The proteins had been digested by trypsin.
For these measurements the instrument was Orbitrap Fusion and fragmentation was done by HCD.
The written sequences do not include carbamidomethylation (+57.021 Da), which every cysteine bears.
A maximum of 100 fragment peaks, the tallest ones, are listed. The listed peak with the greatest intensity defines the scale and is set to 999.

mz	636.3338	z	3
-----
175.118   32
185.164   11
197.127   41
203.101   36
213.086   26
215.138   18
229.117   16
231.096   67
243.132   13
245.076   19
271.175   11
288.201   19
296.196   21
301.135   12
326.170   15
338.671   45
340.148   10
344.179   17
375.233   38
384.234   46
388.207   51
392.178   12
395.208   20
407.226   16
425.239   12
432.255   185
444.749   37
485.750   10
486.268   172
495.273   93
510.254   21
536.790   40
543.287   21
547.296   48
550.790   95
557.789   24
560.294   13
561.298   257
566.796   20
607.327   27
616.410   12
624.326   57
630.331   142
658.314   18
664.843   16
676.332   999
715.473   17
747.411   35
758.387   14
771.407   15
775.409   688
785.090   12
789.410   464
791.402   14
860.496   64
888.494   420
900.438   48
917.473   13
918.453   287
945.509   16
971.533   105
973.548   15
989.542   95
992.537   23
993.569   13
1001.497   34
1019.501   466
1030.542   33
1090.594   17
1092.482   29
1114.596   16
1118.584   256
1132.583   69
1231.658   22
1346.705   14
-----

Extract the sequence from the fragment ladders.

Given a precursor m/z of 636.3338 and a charge of 3+, the neutral mass equals 1905.980 Da.

y ions read from the C-terminal end; the starting point is water plus a proton (19.018):
y1 175.118: +156.100 = R
y2 288.201: +113.083 = L/I
y3 375.233: +87.032 = S
y4 432.255: +57.022 = G
y5 561.298: +129.043 = a gap consistent with E
y7 789.410: +228.112 = a gap that could be D + L/I, or E + V, or M + P
y8 918.453: +129.043 = E
y9 1019.501: +101.048 = T
y10 1132.583: +113.082 = L/I
What is left from the last y ion to MH+: 774.40 = an open gap

Reading from the N-terminal end, the b series starts at a proton (1.007):
b? 384.234: +383.227 = an open gap
b? 547.296: +163.062 = Y
b? 676.332: +129.036 = E
b? 775.409: +99.077 = V
b? 888.494: +113.085 = L/I
b? 989.542: +101.048 = T
b? 1118.584: +129.042 = E
b? 1231.658: +113.074 = L/I

Joining the ladders at b 1231.658 and y 561.298: 115.04 = D

These singly charged ions give only part of the sequence: [383.227]YEVLTELD[129.043]GSLR. Leu and Ile weigh the same, so both are written L.

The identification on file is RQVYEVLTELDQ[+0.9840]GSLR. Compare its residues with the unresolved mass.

RQV weighs 383.228, for the gap of 383.227.
Q[+0.9840] weighs 129.043, for the gap of 129.043.
The peptide's calculated mass is 1905.980 Da.

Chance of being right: 0.99
Assignments: 175.118: y1; 288.201: y2; 375.233: y3; 432.255: y4; 561.298: y5; 789.410: y7; 395.208: y7++; 918.453: y8; 1019.501: y9; 510.254: y9++; 1132.583: y10; 566.796: y10++; 384.234: b3; 547.296: b4; 676.332: b5; 338.671: b5++; 775.409: b6; 388.207: b6++; 888.494: b7; 444.749: b7++; 989.542: b8; 495.273: b8++; 1118.584: b9; 1231.658: b10; 1346.705: b11; 271.175: y2-NH3; 543.287: y5-H2O; 658.314: y6-H2O; 771.407: y7-H2O; 900.438: y8-H2O; 1001.497: y9-H2O; 557.789: y10-H2O++; 758.387: b6-NH3; 971.533: b8-H2O; 486.268: b8-H2O++; 550.790: b9-H2O++; 607.327: b10-H2O++; 664.843: b11-H2O++; 747.411: a6; 860.496: a7; 1090.594: a9; 630.331: precursor-H2O+++; 197.127: int. LT-H2O; 203.101: int. TE-CO; 213.086: int. TE-H2O; 215.138: int. LT; 229.117: int. EV; 231.096: int. TE; 243.132: int. EL; 245.076: int. DQ[+0.9840]; 326.170: int. LTE-H2O; 344.179: int. LTE; 392.178: int. VYE